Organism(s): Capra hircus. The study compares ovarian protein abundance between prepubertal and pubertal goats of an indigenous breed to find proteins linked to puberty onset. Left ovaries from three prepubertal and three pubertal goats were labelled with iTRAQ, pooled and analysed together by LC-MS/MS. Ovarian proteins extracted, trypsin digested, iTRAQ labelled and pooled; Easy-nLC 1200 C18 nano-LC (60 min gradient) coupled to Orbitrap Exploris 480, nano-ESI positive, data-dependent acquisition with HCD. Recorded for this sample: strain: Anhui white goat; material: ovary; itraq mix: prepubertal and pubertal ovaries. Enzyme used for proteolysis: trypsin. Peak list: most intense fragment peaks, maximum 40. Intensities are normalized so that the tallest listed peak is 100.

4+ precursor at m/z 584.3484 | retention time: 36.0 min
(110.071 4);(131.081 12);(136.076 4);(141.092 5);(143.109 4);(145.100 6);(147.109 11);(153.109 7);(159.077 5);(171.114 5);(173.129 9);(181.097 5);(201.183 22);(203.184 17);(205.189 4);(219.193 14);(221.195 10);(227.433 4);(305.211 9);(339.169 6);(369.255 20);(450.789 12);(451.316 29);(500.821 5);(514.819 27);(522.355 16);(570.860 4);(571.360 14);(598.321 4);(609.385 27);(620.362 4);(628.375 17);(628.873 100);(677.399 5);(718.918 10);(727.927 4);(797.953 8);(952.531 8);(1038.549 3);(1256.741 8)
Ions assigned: 451.32 [y1 +K[+304.2054]] | 522.36 [y2 +A] | 609.39 [y3 +S] | 369.26 [b1^2 +[+304.2054]-K[+304.2054]] | 450.79 [b2^2 +Y] | 514.82 [b3^2 +Q] | 571.36 [b4^2 +L] | 1256.74 [b5 +D] | 628.87 [b5^2] | 677.40 [b6^2 +P] | 727.93 [b7^2 +T] | 620.36 [b5-17^2] | 718.92 [b7-18^2] | 797.95 [b9-18^2] | 131.08 [int(AS-28)] | 159.08 [int(AS)] | 136.08 [Imm-Y] | 305.21 [whole tag]
Best candidate: [+304.2054]-K[+304.2054]YQLDPTASISAK[+304.2054] (99%)
PTMs: an iTRAQ 8-plex tag on the N-terminus, an iTRAQ 8-plex tag on K1 and an iTRAQ 8-plex tag on K13
Share of listed intensity explained: 64%
Neutral mass: 2333.364 Da
Termini: one end was not made by the enzyme